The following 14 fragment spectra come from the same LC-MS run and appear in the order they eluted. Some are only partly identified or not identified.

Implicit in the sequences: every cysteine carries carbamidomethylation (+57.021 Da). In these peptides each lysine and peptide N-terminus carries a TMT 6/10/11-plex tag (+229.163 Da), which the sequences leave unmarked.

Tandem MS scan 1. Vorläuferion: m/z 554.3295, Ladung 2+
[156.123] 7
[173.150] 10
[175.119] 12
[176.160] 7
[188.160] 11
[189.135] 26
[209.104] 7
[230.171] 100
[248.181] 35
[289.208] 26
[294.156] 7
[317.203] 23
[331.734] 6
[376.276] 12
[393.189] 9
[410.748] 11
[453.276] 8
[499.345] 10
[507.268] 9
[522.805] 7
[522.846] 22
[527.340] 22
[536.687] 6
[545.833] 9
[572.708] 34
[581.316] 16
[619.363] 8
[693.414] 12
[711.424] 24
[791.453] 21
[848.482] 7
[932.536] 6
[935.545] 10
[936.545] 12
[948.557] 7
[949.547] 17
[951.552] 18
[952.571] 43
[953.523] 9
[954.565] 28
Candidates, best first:
#1 SPIYRSR: 75%
Neutral mass: 1106.644 Da
Identified fragments: 230.17 -> whole tag, 289.21 -> a1, 317.20 -> b1, 527.34 -> b3, 791.45 -> y6, 581.32 -> y4, 175.12 -> y1, 499.35 -> a3

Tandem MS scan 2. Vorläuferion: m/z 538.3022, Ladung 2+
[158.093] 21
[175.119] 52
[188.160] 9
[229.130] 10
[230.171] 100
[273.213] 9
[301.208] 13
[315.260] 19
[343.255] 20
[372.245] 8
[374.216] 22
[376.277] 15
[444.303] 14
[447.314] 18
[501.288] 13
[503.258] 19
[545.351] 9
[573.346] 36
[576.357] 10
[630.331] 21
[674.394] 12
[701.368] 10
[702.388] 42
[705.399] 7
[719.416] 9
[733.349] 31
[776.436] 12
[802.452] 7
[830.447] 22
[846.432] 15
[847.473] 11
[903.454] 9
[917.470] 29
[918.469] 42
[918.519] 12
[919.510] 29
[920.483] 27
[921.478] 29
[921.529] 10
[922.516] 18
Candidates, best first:
#1 ITEEQAR: 50%
#2 LTEEQAR: 50%
The I/L forms fit the peaks equally well.
Neutral mass: 1074.590 Da
Identified fragments (best match): 230.17 -> whole tag, 175.12 -> y1, 702.39 -> b4, 573.35 -> b3, 733.35 -> y6, 830.45 -> b5, 374.22 -> y3, 158.09 -> y1-17, 343.26 -> b1, 503.26 -> y4, 315.26 -> a1, 444.30 -> b2, 674.39 -> a4, 229.13 -> y2-17, 545.35 -> a3, 802.45 -> a5

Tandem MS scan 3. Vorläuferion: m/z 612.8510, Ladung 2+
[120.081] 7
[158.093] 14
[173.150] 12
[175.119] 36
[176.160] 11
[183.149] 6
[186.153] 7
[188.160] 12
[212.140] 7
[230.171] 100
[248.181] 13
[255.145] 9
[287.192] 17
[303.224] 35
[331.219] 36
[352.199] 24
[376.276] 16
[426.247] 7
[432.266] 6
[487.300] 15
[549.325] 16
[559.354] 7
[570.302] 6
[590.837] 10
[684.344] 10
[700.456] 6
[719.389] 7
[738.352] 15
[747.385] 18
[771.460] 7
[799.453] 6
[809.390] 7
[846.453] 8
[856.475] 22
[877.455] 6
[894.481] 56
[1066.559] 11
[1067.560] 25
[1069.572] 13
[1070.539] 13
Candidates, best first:
#1 TPLNGSGPPR: 99%
PTMs: only the fixed ones
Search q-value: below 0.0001
Protein: Isoform 3 of Echinoderm microtubule-associated protein-like 2 (Eml2, Q7TNG5-3)
Location: 134-143
Neutral mass: 1223.687 Da
Order not shown by the fragments: P2-L3, G5-S6
Identified fragments: 230.17 -> whole tag, 894.48 -> y9, 175.12 -> y1, 331.22 -> b1, 303.22 -> a1, 352.20 -> y3-17, 856.48 -> b7, 158.09 -> y1-17, 684.34 -> y7, 255.15 -> y2-17, 426.25 -> y4, 771.46 -> a6, 570.30 -> y6, 799.45 -> b6, 877.46 -> y9-17

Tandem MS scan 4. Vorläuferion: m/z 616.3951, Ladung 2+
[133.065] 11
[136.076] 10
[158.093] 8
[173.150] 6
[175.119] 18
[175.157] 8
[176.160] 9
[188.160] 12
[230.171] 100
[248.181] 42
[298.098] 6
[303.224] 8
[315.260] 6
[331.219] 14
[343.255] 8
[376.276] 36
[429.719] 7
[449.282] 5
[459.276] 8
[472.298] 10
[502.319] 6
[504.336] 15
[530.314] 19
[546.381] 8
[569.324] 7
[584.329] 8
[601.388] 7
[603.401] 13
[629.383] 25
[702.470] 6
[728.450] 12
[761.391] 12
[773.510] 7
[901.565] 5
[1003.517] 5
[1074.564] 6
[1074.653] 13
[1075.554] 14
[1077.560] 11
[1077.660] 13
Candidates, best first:
#1 TQAVVQK: 99%
PTMs: only the fixed ones
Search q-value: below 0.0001
Protein: Pleckstrin homology-like domain family B member 1 (Phldb1, Q6PDH0)
Location: 15-21
Neutral mass: 1230.776 Da
Order not shown by the fragments: none
Identified fragments: 230.17 -> whole tag, 376.28 -> y1, 629.38 -> b4, 530.31 -> b3, 504.34 -> y2, 331.22 -> b1, 603.40 -> y3, 728.45 -> b5, 459.28 -> b2, 303.22 -> a1, 773.51 -> y5, 601.39 -> a4, 702.47 -> y4, 502.32 -> a3, 901.57 -> y6

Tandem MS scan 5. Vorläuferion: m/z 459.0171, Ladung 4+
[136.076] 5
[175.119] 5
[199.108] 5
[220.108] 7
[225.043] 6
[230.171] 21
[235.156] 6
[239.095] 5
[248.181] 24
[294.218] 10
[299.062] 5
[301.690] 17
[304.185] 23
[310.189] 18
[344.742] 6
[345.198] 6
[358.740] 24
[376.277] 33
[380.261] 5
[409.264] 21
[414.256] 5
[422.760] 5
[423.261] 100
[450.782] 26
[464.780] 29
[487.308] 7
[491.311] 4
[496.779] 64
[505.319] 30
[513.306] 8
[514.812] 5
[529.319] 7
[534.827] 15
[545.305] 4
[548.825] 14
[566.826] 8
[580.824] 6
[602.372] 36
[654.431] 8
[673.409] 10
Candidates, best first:
#1 KEEM[Oxidation]PAAPEK: 99%
PTMs: oxidation on M4
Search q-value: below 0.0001
Protein: Neurofilament heavy polypeptide (Nefh, P19246)
Location: 1011-1020
Neutral mass: 1832.039 Da
Order not shown by the fragments: none
Identified fragments: 423.26 -> b3^2+, 496.78 -> b4^2+, 602.37 -> y3, 376.28 -> y1, 505.32 -> y2, 358.74 -> b2^2+, 230.17 -> whole tag, 301.69 -> y3^2+, 294.22 -> b1^2+, 673.41 -> y4, 487.31 -> y2-18, 580.82 -> b6^2+, 414.26 -> b3-18^2+, 545.31 -> b5^2+

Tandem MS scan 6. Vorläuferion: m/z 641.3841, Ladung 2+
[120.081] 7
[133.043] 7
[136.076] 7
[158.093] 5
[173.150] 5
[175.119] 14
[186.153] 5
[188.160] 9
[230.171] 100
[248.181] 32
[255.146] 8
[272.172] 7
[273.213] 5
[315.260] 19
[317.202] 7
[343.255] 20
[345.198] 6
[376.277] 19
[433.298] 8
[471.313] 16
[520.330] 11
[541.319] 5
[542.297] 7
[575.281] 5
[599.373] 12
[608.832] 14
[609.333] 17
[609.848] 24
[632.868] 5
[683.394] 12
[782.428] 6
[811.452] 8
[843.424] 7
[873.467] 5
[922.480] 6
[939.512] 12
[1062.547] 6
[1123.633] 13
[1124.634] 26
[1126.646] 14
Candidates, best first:
#1 IQQYSGK: 99%
PTMs: only the fixed ones
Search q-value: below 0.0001
Protein: Transmembrane protein 186 (Tmem186, Q9CR76)
Location: 178-184
Neutral mass: 1280.754 Da
Order not shown by the fragments: none
Identified fragments: 230.17 -> whole tag, 343.26 -> b1, 376.28 -> y1, 315.26 -> a1, 471.31 -> b2, 599.37 -> b3, 683.39 -> y4, 939.51 -> y6, 520.33 -> y3, 433.30 -> y2, 811.45 -> y5, 136.08 -> imm(Y), 922.48 -> y6-17, 632.87 -> precursor-17^2+

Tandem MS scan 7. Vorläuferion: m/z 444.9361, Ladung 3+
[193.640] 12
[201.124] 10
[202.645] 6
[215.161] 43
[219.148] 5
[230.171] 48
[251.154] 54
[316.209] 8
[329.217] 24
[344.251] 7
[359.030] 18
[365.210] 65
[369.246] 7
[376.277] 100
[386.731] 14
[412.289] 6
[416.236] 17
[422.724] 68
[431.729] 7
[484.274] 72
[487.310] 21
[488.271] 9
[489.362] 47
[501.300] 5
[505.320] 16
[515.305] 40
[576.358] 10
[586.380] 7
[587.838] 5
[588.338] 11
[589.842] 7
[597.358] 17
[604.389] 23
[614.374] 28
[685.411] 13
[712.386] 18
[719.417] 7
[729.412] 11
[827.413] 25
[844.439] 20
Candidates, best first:
#1 RDLDDLK: 99%
PTMs: only the fixed ones
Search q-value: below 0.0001
Protein: Sodium/potassium-transporting ATPase subunit alpha-3 (Atp1a3, Q6PIC6)
Location: 20-26
Neutral mass: 1331.786 Da
Order not shown by the fragments: none
Identified fragments: 376.28 -> y1, 484.27 -> b2-17, 422.72 -> b5^2+, 365.21 -> b4^2+, 251.15 -> b2^2+, 230.17 -> whole tag, 489.36 -> y2, 827.41 -> b5-17, 604.39 -> y3, 844.44 -> b5, 712.39 -> b4-17, 597.36 -> b3-17, 193.64 -> b1^2+, 729.41 -> b4, 586.38 -> y3-18, 719.42 -> y4, 501.30 -> b2
Likely interfering peptide: EGVVAAAEK, 3+, precursor 444.60. Ions: 416.24 -> b2, 505.32 -> y2, 515.31 -> b3, 576.36 -> y3, 614.37 -> b4, 685.41 -> b5

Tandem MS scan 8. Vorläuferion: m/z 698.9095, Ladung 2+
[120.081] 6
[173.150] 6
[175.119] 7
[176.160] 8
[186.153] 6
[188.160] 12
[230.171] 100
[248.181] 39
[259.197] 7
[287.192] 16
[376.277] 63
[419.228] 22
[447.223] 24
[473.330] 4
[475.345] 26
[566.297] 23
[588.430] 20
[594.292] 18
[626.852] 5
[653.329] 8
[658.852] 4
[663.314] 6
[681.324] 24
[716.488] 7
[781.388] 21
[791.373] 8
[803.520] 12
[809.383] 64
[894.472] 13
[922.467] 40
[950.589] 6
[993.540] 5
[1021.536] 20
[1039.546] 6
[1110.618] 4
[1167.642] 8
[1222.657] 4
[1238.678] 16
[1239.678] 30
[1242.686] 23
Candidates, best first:
#1 GCFSQLVK: 99%
PTMs: only the fixed ones
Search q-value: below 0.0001
Protein: Alpha-2-macroglobulin-P (A2m, Q6GQT1)
Location: 304-311
Neutral mass: 1395.804 Da
Order not shown by the fragments: none
Identified fragments: 230.17 -> whole tag, 809.38 -> b5, 376.28 -> y1, 922.47 -> b6, 475.35 -> y2, 681.32 -> b4, 447.22 -> b2, 566.30 -> a3, 419.23 -> a2, 781.39 -> a5, 588.43 -> y3, 1021.54 -> b7, 594.29 -> b3, 287.19 -> b1, 894.47 -> a6, 803.52 -> y5, 653.33 -> a4, 791.37 -> b5-18, 259.20 -> a1, 716.49 -> y4, 950.59 -> y6, 663.31 -> b4-18, 120.08 -> imm(F), 993.54 -> a7, 1110.62 -> y7

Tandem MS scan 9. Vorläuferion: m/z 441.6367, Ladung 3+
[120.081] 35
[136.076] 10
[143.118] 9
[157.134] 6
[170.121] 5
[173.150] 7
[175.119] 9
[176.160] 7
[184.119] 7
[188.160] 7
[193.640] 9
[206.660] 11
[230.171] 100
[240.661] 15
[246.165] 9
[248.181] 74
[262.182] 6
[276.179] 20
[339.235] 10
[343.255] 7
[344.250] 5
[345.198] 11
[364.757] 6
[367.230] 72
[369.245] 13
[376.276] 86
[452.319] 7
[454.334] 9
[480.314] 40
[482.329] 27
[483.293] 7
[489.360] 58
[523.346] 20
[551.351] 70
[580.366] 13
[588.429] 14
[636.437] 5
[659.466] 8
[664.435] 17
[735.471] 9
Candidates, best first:
#1 HLALAVLK: 99%
PTMs: only the fixed ones
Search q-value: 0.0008
Protein: Dedicator of cytokinesis protein 10 (Dock10, Q8BZN6)
Location: 1173-1180
Neutral mass: 1321.888 Da
Order not shown by the fragments: none
Identified fragments: 230.17 -> whole tag, 376.28 -> y1, 367.23 -> b1, 551.35 -> b3, 489.36 -> y2, 480.31 -> b2, 276.18 -> b3^2+, 664.44 -> b4, 240.66 -> b2^2+, 588.43 -> y3, 339.24 -> a1, 735.47 -> b5, 659.47 -> y4, 184.12 -> b1^2+, 452.32 -> a2, 636.44 -> a4

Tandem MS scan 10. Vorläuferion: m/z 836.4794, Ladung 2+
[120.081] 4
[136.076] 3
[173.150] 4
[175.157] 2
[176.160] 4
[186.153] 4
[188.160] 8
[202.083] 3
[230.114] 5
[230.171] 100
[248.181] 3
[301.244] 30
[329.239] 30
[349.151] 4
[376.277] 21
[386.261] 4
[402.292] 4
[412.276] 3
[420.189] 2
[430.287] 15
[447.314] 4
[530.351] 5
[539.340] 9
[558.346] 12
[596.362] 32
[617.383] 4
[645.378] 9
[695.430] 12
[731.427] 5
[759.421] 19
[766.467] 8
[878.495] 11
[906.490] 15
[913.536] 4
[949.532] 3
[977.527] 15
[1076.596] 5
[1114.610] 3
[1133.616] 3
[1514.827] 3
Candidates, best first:
#1 VTQSNFAVGYK: 99%
PTMs: only the fixed ones
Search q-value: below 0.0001
Protein: Non-selective voltage-gated ion channel VDAC1 (Vdac1, Q60932)
Location: 177-187
Neutral mass: 1670.944 Da
Order not shown by the fragments: none
Identified fragments: 230.17 -> whole tag, 596.36 -> y3, 329.24 -> b1, 301.24 -> a1, 376.28 -> y1, 759.42 -> b5, 430.29 -> b2, 906.49 -> b6, 977.53 -> b7, 695.43 -> y4, 558.35 -> b3, 878.50 -> a6, 539.34 -> y2, 645.38 -> b4, 766.47 -> y5, 230.11 -> internal-TQ, 731.43 -> a5, 530.35 -> a3, 1076.60 -> b8, 913.54 -> y6, 120.08 -> imm(F), 617.38 -> a4, 349.15 -> internal-SNF, 402.29 -> a2, 136.08 -> imm(Y), 1133.62 -> b9, 412.28 -> b2-18, 1114.61 -> y8, 949.53 -> a7, 202.08 -> internal-SN, 420.19 -> internal-SNFA

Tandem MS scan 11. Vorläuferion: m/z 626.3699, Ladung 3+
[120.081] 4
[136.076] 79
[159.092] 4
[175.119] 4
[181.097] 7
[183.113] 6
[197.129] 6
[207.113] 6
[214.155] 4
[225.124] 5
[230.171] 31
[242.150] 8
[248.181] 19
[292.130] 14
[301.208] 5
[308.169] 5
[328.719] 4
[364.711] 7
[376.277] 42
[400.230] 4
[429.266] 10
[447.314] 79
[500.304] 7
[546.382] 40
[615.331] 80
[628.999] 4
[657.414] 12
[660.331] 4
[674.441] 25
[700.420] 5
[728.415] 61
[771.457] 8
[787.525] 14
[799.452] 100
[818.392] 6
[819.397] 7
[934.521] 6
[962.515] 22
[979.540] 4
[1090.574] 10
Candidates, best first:
#1 AQADLAYQLQVAK: 99%
PTMs: only the fixed ones
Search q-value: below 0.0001
Protein: Flotillin-1 (Flot1, O08917)
Location: 232-244
Neutral mass: 1876.088 Da
Order not shown by the fragments: none
Identified fragments: 799.45 -> b6, 615.33 -> b4, 447.31 -> y2, 136.08 -> imm(Y), 728.42 -> b5, 376.28 -> y1, 546.38 -> y3, 230.17 -> whole tag, 674.44 -> y4, 962.52 -> b7, 292.13 -> internal-YQ, 787.53 -> y5, 657.41 -> y4-17, 1090.57 -> b8, 429.27 -> b2, 242.15 -> internal-QL, 771.46 -> a6, 500.30 -> b3, 934.52 -> a7, 301.21 -> b1, 700.42 -> a5, 214.16 -> internal-QL-28

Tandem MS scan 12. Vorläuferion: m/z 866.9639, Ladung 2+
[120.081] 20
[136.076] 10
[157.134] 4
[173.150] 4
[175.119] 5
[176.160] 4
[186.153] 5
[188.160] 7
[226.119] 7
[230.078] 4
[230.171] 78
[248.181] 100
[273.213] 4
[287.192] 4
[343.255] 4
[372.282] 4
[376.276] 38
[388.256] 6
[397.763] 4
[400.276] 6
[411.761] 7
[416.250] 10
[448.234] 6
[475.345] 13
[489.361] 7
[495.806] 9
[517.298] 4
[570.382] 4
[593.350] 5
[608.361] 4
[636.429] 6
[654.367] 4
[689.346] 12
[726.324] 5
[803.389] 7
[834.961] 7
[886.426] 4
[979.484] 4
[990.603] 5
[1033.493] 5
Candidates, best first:
#1 WTGDNM[Oxidation]FFIK: 99%
PTMs: oxidation on M6
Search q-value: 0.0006
Protein: Oxidation resistance protein 1 (Oxr1, Q4KMM3)
Location: 801-810
Neutral mass: 1731.913 Da
Order not shown by the fragments: G3-D4, M6-F7
Identified fragments: 230.17 -> whole tag, 376.28 -> y1, 120.08 -> imm(F), 689.35 -> b4, 416.25 -> b1, 834.96 -> precursor-64^2+, 489.36 -> y2, 803.39 -> b5, 388.26 -> a1, 636.43 -> y3, 1033.49 -> b7-64, 886.43 -> b6-64, 517.30 -> b2

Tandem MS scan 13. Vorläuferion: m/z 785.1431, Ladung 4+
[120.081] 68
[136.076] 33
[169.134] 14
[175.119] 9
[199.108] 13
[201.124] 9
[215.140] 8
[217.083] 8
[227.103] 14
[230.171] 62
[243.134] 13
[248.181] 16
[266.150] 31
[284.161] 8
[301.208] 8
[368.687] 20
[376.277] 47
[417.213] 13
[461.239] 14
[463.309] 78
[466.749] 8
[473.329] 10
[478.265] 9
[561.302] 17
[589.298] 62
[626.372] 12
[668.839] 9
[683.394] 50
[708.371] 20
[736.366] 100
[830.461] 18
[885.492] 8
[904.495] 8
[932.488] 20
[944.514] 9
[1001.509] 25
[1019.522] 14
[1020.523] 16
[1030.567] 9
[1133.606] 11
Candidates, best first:
#1 ACQFPVSLLEECSGVTDANFGYSK: 99%
PTMs: only the fixed ones
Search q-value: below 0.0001
Protein: Sodium/potassium-transporting ATPase subunit beta-3 (Atp1b3, P97370)
Location: 143-166
Neutral mass: 3136.543 Da
Order not shown by the fragments: P5-V6, L8-A18
Identified fragments: 736.37 -> b4, 463.31 -> y2, 120.08 -> imm(F), 589.30 -> b3, 230.17 -> whole tag, 683.39 -> y4, 376.28 -> y1, 136.08 -> imm(Y), 266.15 -> internal-PVS-18, 1001.51 -> b7-18, 708.37 -> a4, 932.49 -> b6, 830.46 -> y5, 561.30 -> a3, 1020.52 -> b7 M+1, 1019.52 -> b7, 461.24 -> b2, 243.13 -> internal-LE, 626.37 -> y3, 944.51 -> y6, 201.12 -> internal-SL, 217.08 -> internal-TD, 215.14 -> internal-LE-28, 301.21 -> b1, 284.16 -> internal-PVS, 904.50 -> a6

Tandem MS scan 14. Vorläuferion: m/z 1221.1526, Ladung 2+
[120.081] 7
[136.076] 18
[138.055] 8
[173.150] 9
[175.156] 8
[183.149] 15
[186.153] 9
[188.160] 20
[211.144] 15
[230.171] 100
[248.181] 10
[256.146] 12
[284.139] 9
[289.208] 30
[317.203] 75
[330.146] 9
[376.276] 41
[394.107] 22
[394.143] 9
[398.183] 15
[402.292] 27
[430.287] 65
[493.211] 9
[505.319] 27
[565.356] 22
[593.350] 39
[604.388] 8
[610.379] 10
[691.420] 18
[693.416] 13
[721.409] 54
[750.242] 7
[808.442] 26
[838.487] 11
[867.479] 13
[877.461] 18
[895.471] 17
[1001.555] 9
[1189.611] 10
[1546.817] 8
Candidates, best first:
#1 SIYQSSPLFGMYFSVEK: 99%
PTMs: only the fixed ones
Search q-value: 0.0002
Protein: Mitochondrial amidoxime reducing component 2 (Mtarc2, Q922Q1)
Location: 307-323
Neutral mass: 2440.291 Da
Order not shown by the fragments: P7-F9, G10-M11
Identified fragments: 230.17 -> whole tag, 317.20 -> b1, 430.29 -> b2, 721.41 -> b4, 376.28 -> y1, 593.35 -> b3, 289.21 -> a1, 505.32 -> y2, 402.29 -> a2, 808.44 -> b5, 565.36 -> a3, 877.46 -> b6-18, 691.42 -> y4, 136.08 -> imm(Y), 895.47 -> b6, 211.14 -> internal-PL, 183.15 -> internal-PL-28, 693.42 -> a4, 867.48 -> a6, 838.49 -> y5, 1189.61 -> y8, 1001.56 -> y6, 1546.82 -> y11, 604.39 -> y3, 120.08 -> imm(F)

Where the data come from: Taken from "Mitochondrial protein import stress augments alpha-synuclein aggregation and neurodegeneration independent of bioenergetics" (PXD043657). Sampled organism(s): Mus musculus. Sample conditions: material: spinal cord, Triton X-100 insoluble fraction; extract: 0.5% Triton X-100 insoluble fraction. Proteins were proteolysed with trypsin. Recorded on Orbitrap Fusion Lumos.